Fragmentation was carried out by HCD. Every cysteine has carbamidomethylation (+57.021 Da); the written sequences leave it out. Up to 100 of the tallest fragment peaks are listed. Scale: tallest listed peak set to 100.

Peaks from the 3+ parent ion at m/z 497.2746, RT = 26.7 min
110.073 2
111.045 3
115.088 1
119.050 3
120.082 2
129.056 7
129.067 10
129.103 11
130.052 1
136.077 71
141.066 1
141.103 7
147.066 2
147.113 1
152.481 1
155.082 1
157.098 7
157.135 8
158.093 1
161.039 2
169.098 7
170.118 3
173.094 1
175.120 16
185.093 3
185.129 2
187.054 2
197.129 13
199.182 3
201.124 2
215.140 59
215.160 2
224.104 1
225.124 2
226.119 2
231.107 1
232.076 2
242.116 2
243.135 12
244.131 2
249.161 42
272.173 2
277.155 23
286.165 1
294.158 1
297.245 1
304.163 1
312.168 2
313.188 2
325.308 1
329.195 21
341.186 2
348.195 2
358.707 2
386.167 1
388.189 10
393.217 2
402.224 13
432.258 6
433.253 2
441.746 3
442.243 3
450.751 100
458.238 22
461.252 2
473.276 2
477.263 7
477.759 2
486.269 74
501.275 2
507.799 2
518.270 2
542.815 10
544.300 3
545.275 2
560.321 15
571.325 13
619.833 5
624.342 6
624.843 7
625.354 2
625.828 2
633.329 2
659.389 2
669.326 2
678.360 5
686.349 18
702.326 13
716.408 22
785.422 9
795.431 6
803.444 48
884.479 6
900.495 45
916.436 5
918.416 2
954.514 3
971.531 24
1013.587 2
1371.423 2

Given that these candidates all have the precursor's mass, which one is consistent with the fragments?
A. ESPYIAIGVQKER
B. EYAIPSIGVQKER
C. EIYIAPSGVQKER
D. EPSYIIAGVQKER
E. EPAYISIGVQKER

Answer: C, EIYIAPSGVQKER.

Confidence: 0.99
Explained peaks: internal-GV-CO (129.103) | imm Y (136.077) | internal-AP-CO (141.103) | internal-GV (157.098) | internal-IA-CO (157.135) | y1-NH3 (158.093) | internal-AP (169.098) | y1 (175.120) | internal-PS (185.093) | internal-IA (185.129) | a2 (215.140) | internal-PSG-H2O (224.104) | b2-H2O (225.124) | internal-SGV-H2O (226.119) | internal-PSG (242.116) | b2 (243.135) | internal-SGV (244.131) | internal-IY-CO (249.161) | internal-IY (277.155) | y2 (304.163) | internal-PSGV (341.186) | internal-YIA (348.195) | y6 2+ (358.707) | b3-H2O (388.189) | y7-H2O 2+ (393.217) | y7 2+ (402.224) | y3 (432.258) | y8-H2O 2+ (441.746) | y8 2+ (450.751) | y9-H2O 2+ (477.263) | y9-NH3 2+ (477.759) | y9 2+ (486.269) | b4-H2O (501.275) | y10 2+ (542.815) | y4 (560.321) | y11 2+ (624.342) | y11 2+ iso1 (624.843) | y5 (659.389) | y6 (716.408) | y7 (803.444) | y8 (900.495) | y9 (971.531)